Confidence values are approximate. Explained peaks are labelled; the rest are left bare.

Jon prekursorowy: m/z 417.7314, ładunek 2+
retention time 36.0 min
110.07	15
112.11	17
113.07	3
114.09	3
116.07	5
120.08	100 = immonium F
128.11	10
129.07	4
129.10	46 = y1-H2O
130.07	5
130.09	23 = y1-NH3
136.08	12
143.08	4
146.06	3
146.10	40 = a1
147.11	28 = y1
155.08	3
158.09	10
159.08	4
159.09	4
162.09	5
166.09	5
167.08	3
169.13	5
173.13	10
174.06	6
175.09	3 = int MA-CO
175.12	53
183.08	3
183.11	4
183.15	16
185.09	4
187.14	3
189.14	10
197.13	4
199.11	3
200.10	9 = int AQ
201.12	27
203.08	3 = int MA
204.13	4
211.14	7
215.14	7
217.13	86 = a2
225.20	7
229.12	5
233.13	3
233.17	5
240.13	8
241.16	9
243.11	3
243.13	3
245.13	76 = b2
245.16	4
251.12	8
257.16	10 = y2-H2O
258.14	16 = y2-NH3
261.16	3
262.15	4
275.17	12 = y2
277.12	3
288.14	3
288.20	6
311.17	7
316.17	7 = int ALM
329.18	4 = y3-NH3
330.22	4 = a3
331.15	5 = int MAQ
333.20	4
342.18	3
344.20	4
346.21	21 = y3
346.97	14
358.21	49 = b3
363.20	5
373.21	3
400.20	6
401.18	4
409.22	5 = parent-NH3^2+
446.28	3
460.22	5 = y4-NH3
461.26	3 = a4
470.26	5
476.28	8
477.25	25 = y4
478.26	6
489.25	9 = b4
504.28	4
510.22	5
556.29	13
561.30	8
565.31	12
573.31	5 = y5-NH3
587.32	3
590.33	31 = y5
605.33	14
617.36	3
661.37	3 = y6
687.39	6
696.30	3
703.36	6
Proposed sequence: (+26.02)-FALMAQK
ID confidence: strong, 85%
Monoisotopic mass: 833.4469 Da
Error: +1.6 ppm
Explained intensity: 55%
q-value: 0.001
Protein: Complex I assembly factor ACAD9, mitochondrial (ACAD9, Q9H845)
Protein positions: 346-352
Order not fixed by the main ion series: none

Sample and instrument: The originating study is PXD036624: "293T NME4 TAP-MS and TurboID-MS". The sample comes from Homo sapiens. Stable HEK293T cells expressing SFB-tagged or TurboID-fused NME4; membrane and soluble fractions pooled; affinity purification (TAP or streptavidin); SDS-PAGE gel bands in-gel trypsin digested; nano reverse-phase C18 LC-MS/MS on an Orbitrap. The sample: strain: HEK293T; material: cells; treatment: bait: NME4. The proteins were cleaved with trypsin. Spectra from Q Exactive HF, fragmentation method HCD.